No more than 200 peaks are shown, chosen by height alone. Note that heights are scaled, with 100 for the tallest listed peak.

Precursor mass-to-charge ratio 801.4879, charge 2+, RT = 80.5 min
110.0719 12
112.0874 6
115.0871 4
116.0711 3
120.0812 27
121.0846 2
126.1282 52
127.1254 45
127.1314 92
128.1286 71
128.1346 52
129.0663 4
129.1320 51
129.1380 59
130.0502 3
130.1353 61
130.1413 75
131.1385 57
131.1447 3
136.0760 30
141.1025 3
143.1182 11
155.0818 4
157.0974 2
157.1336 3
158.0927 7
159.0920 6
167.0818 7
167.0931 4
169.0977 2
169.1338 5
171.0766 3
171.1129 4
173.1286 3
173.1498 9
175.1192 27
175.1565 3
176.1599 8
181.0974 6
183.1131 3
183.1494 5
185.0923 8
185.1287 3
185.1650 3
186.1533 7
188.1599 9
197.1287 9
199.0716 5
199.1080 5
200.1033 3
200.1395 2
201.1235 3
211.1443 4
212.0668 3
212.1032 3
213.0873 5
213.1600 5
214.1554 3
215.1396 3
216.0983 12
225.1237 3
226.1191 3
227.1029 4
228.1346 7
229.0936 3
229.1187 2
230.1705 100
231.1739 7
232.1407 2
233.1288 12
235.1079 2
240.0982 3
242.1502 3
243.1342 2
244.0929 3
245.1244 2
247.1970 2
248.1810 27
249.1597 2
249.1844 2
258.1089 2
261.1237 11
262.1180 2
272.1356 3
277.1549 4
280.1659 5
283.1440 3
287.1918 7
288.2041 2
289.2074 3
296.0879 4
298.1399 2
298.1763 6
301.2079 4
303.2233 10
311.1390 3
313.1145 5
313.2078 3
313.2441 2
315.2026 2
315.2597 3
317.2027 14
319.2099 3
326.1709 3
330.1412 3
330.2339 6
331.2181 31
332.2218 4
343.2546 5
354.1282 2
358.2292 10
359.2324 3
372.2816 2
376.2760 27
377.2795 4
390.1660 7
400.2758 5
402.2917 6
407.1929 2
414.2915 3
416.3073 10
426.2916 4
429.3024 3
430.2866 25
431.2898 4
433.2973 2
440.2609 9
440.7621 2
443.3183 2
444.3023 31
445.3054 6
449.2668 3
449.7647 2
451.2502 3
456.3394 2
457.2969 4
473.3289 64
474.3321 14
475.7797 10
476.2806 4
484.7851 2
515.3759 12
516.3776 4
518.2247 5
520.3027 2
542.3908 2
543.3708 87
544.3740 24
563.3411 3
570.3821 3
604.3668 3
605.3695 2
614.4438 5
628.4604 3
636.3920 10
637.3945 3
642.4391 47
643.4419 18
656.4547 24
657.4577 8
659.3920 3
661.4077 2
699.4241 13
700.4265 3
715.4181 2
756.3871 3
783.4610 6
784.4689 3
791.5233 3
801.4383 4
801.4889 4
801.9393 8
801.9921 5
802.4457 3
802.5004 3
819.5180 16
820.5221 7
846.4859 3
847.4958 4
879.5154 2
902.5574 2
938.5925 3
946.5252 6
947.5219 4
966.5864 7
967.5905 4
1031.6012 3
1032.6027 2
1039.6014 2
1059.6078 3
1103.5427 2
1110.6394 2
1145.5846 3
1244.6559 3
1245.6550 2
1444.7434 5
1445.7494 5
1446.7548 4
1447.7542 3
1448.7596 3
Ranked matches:
  [+229.1629]-TIVLYFYPK[+229.1629] (almost certain, 99%)
Theoretical neutral mass: 1600.9634 Da
Mass error: -1.4 ppm
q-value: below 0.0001
From protein: thioredoxin-dependent peroxiredoxin (Synpcc7942_2180, Q31L59)
Residues: 31-39
Observed mass: 1600.961 Da
Stretches of unproven order: none
Labelled peaks: 376.2760 y1, 473.3289 y2, 636.3920 y3, 783.4610 y4, 946.5252 y5, 1059.6078 y6, 331.2181 b1, 444.3023 b2, 543.3708 b3, 656.4547 b4, 819.5180 b5, 966.5864 b6, 426.2916 b2-18, 303.2233 a1, 416.3073 a2, 515.3759 a3, 628.4604 a4, 791.5233 a5, 938.5925 a6, 801.4889 p^2, 120.0812 imm(F), 136.0760 imm(Y), 230.1705 tag ion, 126.1282 reporter ion, 127.1254 reporter ion, 127.1314 reporter ion, 128.1286 reporter ion, 128.1346 reporter ion, 129.1320 reporter ion, 129.1380 reporter ion, 130.1353 reporter ion, 130.1413 reporter ion, 131.1385 reporter ion, 131.1447 reporter ion, 121.0846 imm(F) iso1, 231.1739 tag ion iso1, 332.2218 b1 iso1, 377.2795 y1 iso1, 445.3054 b2 iso1, 474.3321 y2 iso1, 516.3776 a3 iso1, 544.3740 b3 iso1, 637.3945 y3 iso1, 657.4577 b4 iso1, 784.4689 y4 iso1, 801.9921 p^2 iso1, 802.5004 p^2 iso2, 820.5221 b5 iso1, 947.5219 y5 iso1, 967.5905 b6 iso1

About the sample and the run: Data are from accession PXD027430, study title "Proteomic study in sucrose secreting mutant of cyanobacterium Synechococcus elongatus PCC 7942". organism=Synechococcus elongatus PCC 7942 = FACHB-805. Sample conditions: strain: PCC 7942. Digestion of the proteins employed trypsin. These spectra were measured on Q Exactive HF.